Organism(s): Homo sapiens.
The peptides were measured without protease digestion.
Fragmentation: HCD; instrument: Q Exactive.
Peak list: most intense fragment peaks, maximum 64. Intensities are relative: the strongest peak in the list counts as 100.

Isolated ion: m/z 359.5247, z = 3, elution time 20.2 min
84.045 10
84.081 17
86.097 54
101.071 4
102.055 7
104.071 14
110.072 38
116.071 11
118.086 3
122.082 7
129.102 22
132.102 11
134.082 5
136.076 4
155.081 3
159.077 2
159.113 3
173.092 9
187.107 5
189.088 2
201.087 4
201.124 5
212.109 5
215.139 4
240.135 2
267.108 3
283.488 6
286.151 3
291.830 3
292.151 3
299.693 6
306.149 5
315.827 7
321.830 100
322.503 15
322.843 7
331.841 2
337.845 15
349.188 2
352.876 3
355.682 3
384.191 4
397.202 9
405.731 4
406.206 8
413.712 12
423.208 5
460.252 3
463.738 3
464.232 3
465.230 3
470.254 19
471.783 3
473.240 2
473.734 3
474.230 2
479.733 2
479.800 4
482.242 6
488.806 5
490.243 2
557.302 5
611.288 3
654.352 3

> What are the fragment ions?
immonium E-H2O 84.045, immonium L/I 86.097, immonium E 102.055, immonium H 110.072, y1 132.102, b3(2+) 212.109, b2 267.108, y7(2+) 405.731, b3 423.208, y4 460.252, b8-H2O(2+) 464.232, y8(2+) 470.254, b8(2+) 473.240, y5 557.302, y6 654.352

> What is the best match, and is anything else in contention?
HERPPGRDI [near certain]

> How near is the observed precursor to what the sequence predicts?
Taking 359.5247 as the calculated m/z, the error equals 0.0 ppm.